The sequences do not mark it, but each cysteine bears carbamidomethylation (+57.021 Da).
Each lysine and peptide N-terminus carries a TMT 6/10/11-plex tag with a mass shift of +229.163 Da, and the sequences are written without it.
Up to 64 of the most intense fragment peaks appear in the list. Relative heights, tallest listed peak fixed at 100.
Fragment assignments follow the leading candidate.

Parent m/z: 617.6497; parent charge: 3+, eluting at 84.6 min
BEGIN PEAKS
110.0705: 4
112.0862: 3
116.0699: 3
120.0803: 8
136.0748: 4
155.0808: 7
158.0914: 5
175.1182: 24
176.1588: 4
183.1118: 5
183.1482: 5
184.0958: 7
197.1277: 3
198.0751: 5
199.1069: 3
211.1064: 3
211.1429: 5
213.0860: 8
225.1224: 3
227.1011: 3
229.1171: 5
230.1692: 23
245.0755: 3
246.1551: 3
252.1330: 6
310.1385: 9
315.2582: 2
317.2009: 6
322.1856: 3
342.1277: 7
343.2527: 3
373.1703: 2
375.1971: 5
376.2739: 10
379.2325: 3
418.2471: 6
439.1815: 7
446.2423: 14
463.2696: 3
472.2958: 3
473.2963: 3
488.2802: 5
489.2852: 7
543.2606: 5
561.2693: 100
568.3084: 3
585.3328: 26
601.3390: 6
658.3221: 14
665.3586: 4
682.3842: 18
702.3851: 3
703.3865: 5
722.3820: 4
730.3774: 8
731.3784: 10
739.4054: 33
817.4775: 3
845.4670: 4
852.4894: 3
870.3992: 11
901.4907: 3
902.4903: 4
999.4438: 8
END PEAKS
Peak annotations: 561.2693 b3, 739.4054 y7, 585.3328 y5, 175.1182 y1, 230.1692 tag ion, 682.3842 y6, 658.3221 b4, 446.2423 b2, 870.3992 b6, 310.1385 internal DPP, 213.0860 internal DP, 999.4438 b7, 155.0808 internal GP, 342.1277 internal EDP, 439.1815 internal EDPP, 317.2009 b1, 418.2471 a2, 252.1330 internal GPP, 183.1482 internal PL-CO, 211.1429 internal PL, 375.1971 y3, 158.0914 y1-NH3, 543.2606 b3-H2O, 488.2802 y4, 665.3586 y6-NH3, 722.3820 y7-NH3, 852.4894 y8, 245.0755 internal ED, 379.2325 internal PPLA, 112.0862 R-NH3 immonium, 568.3084 y5-NH3
First choice: SEDPPDELGPPLAER 99%
Monoisotopic mass: 1849.9261 Da | Precursor error: +0.7 ppm | Intensity explained: 72% | From protein: GrpE protein homolog 2, mitochondrial (GRPEL2, Q8TAA5) | Protein's organism: Homo sapiens | Precursor neutral mass: 1849.927 Da | Residues whose order the peaks leave open: P5-D6, A13-E14

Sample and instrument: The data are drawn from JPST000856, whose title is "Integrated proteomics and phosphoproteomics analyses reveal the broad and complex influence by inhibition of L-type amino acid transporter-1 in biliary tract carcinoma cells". Taxonomy: Homo sapiens. Conditions of this sample: strain: KKU-100; material: biliary tract cancer cells; extract: whole proteome. Enzyme: trypsin. Spectra from Q Exactive.